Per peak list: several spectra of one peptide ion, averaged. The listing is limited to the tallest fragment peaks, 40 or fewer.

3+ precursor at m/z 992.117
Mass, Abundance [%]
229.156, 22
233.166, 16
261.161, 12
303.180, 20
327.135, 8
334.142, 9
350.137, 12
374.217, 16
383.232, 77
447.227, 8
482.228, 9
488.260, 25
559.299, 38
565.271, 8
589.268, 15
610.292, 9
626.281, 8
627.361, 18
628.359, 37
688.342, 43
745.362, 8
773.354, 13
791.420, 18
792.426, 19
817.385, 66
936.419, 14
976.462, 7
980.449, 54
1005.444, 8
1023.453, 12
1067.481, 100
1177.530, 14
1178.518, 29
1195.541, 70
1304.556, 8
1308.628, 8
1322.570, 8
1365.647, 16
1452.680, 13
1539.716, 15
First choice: LFGEYYYSPDSLSSGIQSYEEANAGAR [99%]
PTMs: none | Molecular formula: C132H188N32O47 | Calculated monoisotopic mass: 2973.3305 Da | Source protein: Outer membrane protein YfaZ (yfaZ, P76471) | Protein's organism: Escherichia coli | Order taken from the database: L1-F2, G3-E4, P9-S11, G25-R27
Peak identities: y3 +GAR at 303.180, y4 +A at 374.217, y5 +N at 488.260, y6 +A at 559.299, y7 +E at 688.342, y8 +E at 817.385, y9 +Y at 980.449, y10 +S at 1067.481, y11 +Q at 1195.541, y12 +I at 1308.628, y13 +G at 1365.647, y14 +S at 1452.680, y15 +S at 1539.716, y19^2 at 976.462, b2 +LF at 261.161, b4 +GE at 447.227, b5 +Y at 610.292, b6 +Y at 773.354, b7 +Y at 936.419, b8 +S at 1023.453, b11 +PDS at 1322.570, y11-H2O at 1177.530, y11-NH3 at 1178.518, y11-H2O^2 at 589.268, b8-H2O at 1005.444, b11-H2O at 1304.556, a2 at 233.166, a6 at 745.362, int(YY) at 327.135, int(FGE) at 334.142, int(GEY) at 350.137

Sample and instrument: The biological material was derived from Escherichia coli. Fragmentation type: HCD.